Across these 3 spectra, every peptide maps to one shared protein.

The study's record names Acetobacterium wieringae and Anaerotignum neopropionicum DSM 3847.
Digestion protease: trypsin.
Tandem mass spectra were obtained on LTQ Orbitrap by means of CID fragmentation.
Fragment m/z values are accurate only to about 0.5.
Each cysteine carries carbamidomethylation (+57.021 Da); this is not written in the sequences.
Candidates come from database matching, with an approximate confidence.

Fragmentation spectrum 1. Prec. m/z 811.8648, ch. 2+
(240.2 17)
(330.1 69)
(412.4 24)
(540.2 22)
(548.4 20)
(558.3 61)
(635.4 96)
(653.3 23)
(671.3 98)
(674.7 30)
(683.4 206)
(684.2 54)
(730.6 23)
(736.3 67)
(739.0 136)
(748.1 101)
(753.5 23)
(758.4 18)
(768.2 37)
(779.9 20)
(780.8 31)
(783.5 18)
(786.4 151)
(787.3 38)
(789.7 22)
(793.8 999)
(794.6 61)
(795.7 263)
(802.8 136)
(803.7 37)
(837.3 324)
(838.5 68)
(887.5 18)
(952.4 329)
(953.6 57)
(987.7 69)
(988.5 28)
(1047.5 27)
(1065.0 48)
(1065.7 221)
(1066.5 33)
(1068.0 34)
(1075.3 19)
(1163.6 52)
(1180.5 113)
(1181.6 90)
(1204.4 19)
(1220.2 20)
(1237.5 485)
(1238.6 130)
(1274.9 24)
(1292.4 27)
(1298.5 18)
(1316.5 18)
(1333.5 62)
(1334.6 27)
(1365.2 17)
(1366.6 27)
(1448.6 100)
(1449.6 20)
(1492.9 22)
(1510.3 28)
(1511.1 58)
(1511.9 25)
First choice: GAEKGDLDTTSEEDR
Confidence in the match: high
Marked peaks:
1237.5 y11
952.4 y8
837.3 y7
683.4 y12++
786.4 b8
802.8 parent-H2O++
739.0 y13-H2O++
1238.6 y11 isotope
1180.5 y10
748.1 y13++
1448.6 b14
671.3 b7
635.4 y5
1181.6 y10 isotope
838.5 y7 isotope
736.3 y6
1333.5 b13
558.3 b6
953.6 y8 isotope
1163.6 y10-NH3
787.3 b8 isotope
988.5 b10
1334.6 b13 isotope
653.3 b7-H2O
540.2 b6-H2O
1449.6 b14 isotope
240.2 b3-H2O

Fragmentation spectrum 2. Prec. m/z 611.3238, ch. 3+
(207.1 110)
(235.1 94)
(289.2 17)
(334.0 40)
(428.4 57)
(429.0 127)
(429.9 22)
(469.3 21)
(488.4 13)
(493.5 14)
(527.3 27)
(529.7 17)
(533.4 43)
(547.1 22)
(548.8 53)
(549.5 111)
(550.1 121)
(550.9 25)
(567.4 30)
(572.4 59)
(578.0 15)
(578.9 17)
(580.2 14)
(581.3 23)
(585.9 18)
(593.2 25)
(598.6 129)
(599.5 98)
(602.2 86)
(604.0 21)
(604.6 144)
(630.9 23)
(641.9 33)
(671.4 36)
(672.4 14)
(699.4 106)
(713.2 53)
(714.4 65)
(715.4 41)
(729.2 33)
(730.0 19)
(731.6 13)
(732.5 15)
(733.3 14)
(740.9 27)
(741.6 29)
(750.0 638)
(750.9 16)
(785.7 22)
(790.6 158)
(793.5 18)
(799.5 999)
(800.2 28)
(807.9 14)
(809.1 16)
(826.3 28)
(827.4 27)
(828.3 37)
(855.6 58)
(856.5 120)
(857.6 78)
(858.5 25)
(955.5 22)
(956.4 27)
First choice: SFVTDKPSGQNVNTPIK
Confidence in the match: high
Marked peaks:
799.5 y15++
750.0 y14++
790.6 y15-H2O++
550.1 b5
207.1 a2
699.4 y13++
235.1 b2
334.0 b3
671.4 y6
641.9 y12++
630.9 b12++
581.3 b11++
672.4 y6 isotope

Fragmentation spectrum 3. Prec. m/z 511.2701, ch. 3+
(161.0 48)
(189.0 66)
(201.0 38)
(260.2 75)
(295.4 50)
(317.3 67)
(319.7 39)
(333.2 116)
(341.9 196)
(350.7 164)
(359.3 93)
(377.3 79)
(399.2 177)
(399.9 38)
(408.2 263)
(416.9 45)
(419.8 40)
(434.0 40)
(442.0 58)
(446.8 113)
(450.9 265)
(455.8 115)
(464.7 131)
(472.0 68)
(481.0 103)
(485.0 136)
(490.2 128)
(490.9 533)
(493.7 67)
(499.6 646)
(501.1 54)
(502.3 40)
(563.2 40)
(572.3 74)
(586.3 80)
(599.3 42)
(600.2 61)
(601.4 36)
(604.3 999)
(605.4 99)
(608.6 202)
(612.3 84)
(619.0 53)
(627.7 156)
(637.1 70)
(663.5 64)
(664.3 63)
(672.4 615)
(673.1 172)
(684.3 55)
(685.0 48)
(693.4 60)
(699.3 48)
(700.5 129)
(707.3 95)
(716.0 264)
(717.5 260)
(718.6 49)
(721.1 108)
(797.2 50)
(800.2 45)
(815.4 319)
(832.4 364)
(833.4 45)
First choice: TSKPTGQDINTEIK
Confidence in the match: high
Marked peaks:
604.3 y5
672.4 y12++
832.4 y7
815.4 b8
716.0 y13++
717.5 y6
608.6 y11++
341.9 b7-H2O++
399.2 b8-H2O++
350.7 b7++
464.7 b9++
700.5 b7 or y6-NH3
490.2 y4
455.8 b9-H2O++
481.0 y8++
605.4 y5 isotope
359.3 y6++
586.3 y5-H2O
260.2 y2
317.3 b3
693.4 b13++
718.6 y6 isotope
161.0 a2
833.4 y7 isotope
416.9 y7++

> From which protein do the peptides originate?
Leucine-rich repeat protein (FXB42_07880, A0A5D0WNV2, Acetobacterium wieringae).